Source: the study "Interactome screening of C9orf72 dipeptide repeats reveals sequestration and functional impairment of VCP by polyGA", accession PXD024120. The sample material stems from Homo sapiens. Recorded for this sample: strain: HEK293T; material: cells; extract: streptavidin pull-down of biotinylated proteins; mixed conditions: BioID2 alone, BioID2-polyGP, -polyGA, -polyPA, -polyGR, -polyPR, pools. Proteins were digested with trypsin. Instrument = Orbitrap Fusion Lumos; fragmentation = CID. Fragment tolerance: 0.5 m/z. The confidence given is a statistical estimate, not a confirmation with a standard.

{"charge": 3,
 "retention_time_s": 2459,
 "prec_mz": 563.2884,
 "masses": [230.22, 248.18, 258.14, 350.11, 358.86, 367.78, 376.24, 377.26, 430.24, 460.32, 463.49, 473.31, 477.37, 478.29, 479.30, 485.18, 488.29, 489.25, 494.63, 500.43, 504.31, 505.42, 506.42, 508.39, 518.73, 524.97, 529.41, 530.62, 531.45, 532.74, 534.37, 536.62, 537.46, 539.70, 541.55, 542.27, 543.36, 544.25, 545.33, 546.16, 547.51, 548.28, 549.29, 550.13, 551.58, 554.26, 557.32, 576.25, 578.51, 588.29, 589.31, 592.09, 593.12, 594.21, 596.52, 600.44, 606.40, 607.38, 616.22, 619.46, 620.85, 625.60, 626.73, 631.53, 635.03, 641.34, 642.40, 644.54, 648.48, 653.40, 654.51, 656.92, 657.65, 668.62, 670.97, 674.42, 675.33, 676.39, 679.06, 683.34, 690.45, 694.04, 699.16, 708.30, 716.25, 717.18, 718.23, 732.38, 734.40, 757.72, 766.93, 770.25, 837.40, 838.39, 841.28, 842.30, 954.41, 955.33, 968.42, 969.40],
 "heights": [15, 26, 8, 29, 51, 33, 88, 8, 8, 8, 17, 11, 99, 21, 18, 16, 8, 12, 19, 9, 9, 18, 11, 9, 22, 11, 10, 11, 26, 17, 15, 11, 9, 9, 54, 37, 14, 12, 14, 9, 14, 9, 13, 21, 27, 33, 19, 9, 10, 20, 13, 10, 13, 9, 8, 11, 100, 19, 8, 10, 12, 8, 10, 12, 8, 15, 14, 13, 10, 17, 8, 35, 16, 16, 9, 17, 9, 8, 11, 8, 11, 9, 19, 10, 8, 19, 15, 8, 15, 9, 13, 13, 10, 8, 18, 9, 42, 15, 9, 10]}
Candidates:
- TSHWEEAIQETK(+229.16) (99%)
Modified residues: a TMT 6/10/11-plex tag on K12
Chemical formula: C71[13C]4H115N18[15N]O25
Monoisotopic mass: 1686.8416 Da
Share of listed intensity explained: 33%
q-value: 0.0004
Source protein: N-acylneuraminate-9-phosphatase (NANP, Q8TBE9)
Species: Homo sapiens
Annotation: y1 = 376.24 | y2 = 477.37 | y4 = 734.40 | y4++ = 367.78 | b5 = 641.34 | b6 = 770.25 | b7 = 841.28 | b8 = 954.41 | b9++ = 541.55 | b11++ = 656.92 | y4-H2O = 716.25 | y3 or b10++ = 606.40 | y1 isotope = 377.26 | y2 isotope = 478.29 | b7 isotope = 842.30 | b8 isotope = 955.33